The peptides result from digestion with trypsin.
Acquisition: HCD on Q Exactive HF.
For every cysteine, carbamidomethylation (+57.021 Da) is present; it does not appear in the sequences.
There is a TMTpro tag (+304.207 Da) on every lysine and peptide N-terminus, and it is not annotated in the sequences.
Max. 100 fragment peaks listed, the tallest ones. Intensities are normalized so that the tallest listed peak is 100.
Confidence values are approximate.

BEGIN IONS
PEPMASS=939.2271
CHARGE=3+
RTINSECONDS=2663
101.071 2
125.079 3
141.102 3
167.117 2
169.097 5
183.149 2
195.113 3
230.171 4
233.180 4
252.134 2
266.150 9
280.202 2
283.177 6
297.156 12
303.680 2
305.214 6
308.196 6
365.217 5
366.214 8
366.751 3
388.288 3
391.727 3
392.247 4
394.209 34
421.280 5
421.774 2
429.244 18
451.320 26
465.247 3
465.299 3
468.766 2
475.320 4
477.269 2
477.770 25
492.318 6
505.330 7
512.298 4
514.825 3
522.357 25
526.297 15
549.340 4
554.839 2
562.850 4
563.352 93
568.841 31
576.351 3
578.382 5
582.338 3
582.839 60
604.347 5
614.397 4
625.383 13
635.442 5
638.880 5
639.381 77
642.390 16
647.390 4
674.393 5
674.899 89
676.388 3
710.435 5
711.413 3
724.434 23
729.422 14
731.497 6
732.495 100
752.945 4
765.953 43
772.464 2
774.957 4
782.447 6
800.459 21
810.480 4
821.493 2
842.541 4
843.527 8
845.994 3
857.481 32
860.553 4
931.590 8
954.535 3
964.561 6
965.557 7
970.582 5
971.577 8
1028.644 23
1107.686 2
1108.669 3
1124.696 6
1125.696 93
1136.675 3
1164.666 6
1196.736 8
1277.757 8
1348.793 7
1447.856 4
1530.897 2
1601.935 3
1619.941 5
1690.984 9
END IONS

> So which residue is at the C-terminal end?
Lysine, i.e. K.

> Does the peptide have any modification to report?
Nope.

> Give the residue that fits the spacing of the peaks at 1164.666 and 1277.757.
Taking the difference yields 113.091, in agreement with leucine or isoleucine (L/I), residue mass 113.084.

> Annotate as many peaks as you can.
451.32: y1 +K; 522.36: y2 +A; 635.44: y3 +L; 732.50: y4 +P; 366.75: y4^2; 860.55: y5 +Q; 931.59: y6 +A; 1028.64: y7 +P; 514.83: y7^2; 1125.70: y8 +P; 563.35: y8^2; 1196.74: y9 +A; 392.25: b1 +S; 505.33: b2 +L; 642.39: b3 +H; 729.42: b4 +S; 365.22: b4^2; 800.46: b5 +A; 857.48: b6 +G; 429.24: b6^2; 954.54: b7 +P; 477.77: b7^2; 526.30: b8^2 +P; 1164.67: b9 +L; 582.84: b9^2; 1277.76: b10 +L; 639.38: b10^2; 1348.79: b11 +A; 674.90: b11^2; 1447.86: b12 +V; 724.43: b12^2; 774.96: b13^2 +T; 1619.94: b14 +A; 810.48: b14^2; 1690.98: b15 +A; 845.99: b15^2; 843.53: y5-NH3; 1108.67: y8-NH3; 554.84: y8-NH3^2; 711.41: b4-H2O; 782.45: b5-H2O; 391.73: b5-H2O^2; 468.77: b7-H2O^2; 1530.90: b13-H2O; 765.95: b13-H2O^2; 1601.94: b14-H2O; 614.40: a3; 772.46: a5; 1136.68: a9; 141.10: internal AP-CO; 167.12: internal PP-CO; 169.10: internal AP; 195.11: internal PP; 252.13: internal GPP; 266.15: internal APP; 297.16: internal PAQ; 308.20: internal PPL; 394.21: internal PPAQ; 421.28: internal PPLL; 492.32: internal PPLLA; 604.35: internal PPAQPL; 101.07: imm Q; 305.21: whole tag

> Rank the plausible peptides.
SLHSAGPPLLAVTAAPPAQPLAK [0.99]

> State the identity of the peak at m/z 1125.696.
The identity of the m/z 1125.696 peak is y8: the last 8 residues (PPAQPLAK), charge 1+.